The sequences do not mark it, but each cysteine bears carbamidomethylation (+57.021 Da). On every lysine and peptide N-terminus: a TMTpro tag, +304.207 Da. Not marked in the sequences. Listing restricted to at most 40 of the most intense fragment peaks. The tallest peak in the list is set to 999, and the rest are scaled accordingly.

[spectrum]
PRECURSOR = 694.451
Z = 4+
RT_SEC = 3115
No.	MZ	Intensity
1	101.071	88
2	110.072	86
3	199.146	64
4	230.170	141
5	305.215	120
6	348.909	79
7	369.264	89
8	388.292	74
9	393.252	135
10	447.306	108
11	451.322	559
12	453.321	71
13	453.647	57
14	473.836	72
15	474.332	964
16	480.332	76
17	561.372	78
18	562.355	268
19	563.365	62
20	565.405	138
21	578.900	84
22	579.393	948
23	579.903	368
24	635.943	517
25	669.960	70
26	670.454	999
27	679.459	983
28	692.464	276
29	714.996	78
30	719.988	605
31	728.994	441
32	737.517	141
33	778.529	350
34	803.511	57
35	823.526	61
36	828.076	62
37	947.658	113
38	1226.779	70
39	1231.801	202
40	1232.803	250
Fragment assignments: 670.454: b(7)-H2O(2+); 679.459: b(7)(2+); 474.332: b(3)(2+); 719.988: b(8)-H2O(2+); 451.322: y(1); 635.943: b(6)(2+); 728.994: b(8)(2+); 778.529: b(9)(2+); 692.464: y(3); 562.355: y(2)-NH3; 737.517: b(1); 305.215: tag ion; 947.658: b(3); 369.264: b(1)(2+); 101.071: Q immonium; 561.372: y(2)-H2O; 199.146: int(VV)
First choice: KPIPLLSVVVVNSQLQK (99%)
Elemental formula: C110[13C]21H227N25[15N]6O32
Matched intensity: 67%
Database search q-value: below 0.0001
Taxon: Mus musculus
Residues the ladder does not order: P2-I3, P4-L6, V10-Q14, L15-Q16

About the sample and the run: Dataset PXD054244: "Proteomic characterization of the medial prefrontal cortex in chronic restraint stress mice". The sample derives from Mus musculus. Medial prefrontal cortex lysed in SDS buffer with protease inhibitors, reduced with DTT, alkylated with iodoacetamide, acetone precipitated, digested, TMT labelled; LC-MS/MS on Orbitrap Fusion Lumos. Sample details: material: medial prefrontal cortex. Digestion of the proteins employed trypsin. MS used: Orbitrap Fusion Lumos.